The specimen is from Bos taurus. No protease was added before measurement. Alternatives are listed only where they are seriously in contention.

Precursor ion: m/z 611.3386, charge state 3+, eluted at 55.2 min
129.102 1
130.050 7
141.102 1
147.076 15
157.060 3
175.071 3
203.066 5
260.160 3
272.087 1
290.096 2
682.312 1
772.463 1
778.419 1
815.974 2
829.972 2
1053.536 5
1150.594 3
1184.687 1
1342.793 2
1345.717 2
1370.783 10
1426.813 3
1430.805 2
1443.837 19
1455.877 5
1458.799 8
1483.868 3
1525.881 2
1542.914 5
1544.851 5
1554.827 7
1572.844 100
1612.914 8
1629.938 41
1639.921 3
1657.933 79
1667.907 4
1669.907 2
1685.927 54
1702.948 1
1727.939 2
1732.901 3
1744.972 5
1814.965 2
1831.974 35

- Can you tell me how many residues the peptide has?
  The peptide has 16 residues.

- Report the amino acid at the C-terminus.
  Glutamine, Q.

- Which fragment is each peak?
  {"b_14": 1572.844, "a_15": 1657.933, "b_15": 1685.927, "y_14": 1629.938, "y_12": 1443.837, "y_1": 147.076, "b_13": 1458.799, "y_14-NH3": 1612.914, "b_14-H2O": 1554.827, "y_1-NH3": 130.050, "y_15": 1744.972, "y_13": 1542.914, "b_2": 203.066, "a_14": 1544.851, "b_15-H2O": 1667.907, "y_12-NH3": 1426.813, "a_2": 175.071, "y_2": 260.160, "y_13-NH3": 1525.881, "y_15-NH3": 1727.939, "a_13": 1430.805, "y_11": 1342.793, "b_3": 290.096, "b_12": 1345.717, "b_14-NH3(2+)": 778.419, "b_3-H2O": 272.087}

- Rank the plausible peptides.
  SDSVTIFRSRPVINIQ (almost certain)

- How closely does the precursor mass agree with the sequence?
  The calculated value is m/z 611.3390, and the resulting error is -0.7 ppm.

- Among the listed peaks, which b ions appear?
  b2, b3, b12, b13, b14 and b15.

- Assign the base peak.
  The peak at m/z 1572.844 is the ion b_14, which here means the first 14 residues (SDSVTIFRSRPVIN), charge 1+.

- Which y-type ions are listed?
  y1, y2, y11, y12, y13, y14 and y15.